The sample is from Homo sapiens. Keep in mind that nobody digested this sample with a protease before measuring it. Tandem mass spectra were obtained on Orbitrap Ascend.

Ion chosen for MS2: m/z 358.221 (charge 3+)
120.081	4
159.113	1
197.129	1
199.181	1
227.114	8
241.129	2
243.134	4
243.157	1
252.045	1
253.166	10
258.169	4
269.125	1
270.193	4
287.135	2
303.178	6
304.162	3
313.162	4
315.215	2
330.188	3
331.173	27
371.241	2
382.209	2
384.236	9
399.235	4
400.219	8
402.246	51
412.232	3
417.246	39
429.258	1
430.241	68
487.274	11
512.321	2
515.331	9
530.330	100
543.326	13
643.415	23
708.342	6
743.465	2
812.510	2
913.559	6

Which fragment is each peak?
y3 (417.246); y4 (530.330); y5 (643.415); b3 (331.173); b4 (430.241); b5 (543.326); b7 (812.510); y2-H2O (243.134); y3-H2O (399.235); y3-NH3 (400.219); y4-H2O (512.321); b2-NH3 (227.114); b3-H2O (313.162); b4-H2O (412.232); a3 (303.178); a4 (402.246); a5 (515.331); int. IR (270.193)

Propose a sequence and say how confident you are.
* SRSVIIREL	firm

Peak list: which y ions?
y3, y4 and y5.

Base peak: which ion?
The identity of the m/z 530.330 peak is y4: the last 4 residues (IREL), charge 1+.

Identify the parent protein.
E3 ubiquitin-protein ligase UBR5 (UBR5, O95071), residues 201 to 209.

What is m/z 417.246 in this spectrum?
Assignment for m/z 417.246: y3, i.e. the last 3 residues (REL), charge 1+.